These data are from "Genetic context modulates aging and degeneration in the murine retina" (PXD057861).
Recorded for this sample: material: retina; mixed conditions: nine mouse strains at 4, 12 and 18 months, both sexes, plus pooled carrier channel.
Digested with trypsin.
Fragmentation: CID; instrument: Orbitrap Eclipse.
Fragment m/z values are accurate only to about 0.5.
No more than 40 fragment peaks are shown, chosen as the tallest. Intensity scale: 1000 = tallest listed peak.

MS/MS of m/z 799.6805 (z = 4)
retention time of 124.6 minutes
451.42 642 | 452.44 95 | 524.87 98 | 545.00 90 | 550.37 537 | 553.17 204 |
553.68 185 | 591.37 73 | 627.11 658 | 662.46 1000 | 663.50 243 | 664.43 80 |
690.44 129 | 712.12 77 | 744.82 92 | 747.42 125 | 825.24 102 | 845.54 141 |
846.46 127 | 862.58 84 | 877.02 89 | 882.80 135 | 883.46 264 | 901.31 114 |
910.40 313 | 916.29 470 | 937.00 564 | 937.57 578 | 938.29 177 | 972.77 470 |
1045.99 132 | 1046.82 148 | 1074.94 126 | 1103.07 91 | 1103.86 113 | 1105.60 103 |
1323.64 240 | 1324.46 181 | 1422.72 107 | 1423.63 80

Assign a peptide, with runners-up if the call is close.
[TMTpro]-ATNVGDEGGFAPNILENSEALELVK[TMTpro]
Confidence: confident, 99%
Not ruled out: none

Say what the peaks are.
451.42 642 y1 | 452.44 95 y1 M+1 | 524.87 98 b8^2 | 545.00 90 none | 550.37 537 y2 | 553.17 204 none |
553.68 185 none | 591.37 73 b3 | 627.11 658 b10^2 | 662.46 1000 a4 or b11^2 | 663.50 243 y3 | 664.43 80 y3 M+1 |
690.44 129 b4 | 712.12 77 none | 744.82 92 none | 747.42 125 b5 | 825.24 102 none | 845.54 141 none |
846.46 127 none | 862.58 84 b6 | 877.02 89 none | 882.80 135 none | 883.46 264 none | 901.31 114 none |
910.40 313 none | 916.29 470 none | 937.00 564 y14^2 | 937.57 578 none | 938.29 177 none | 972.77 470 y15^2 |
1045.99 132 b18^2 or y16^2 | 1046.82 148 none | 1074.94 126 y17^2 | 1103.07 91 y18^2 | 1103.86 113 none | 1105.60 103 b9 or y7 |
1323.64 240 b11 | 1324.46 181 b11 M+1 | 1422.72 107 none | 1423.63 80 none

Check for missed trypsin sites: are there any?
The peptide contains none.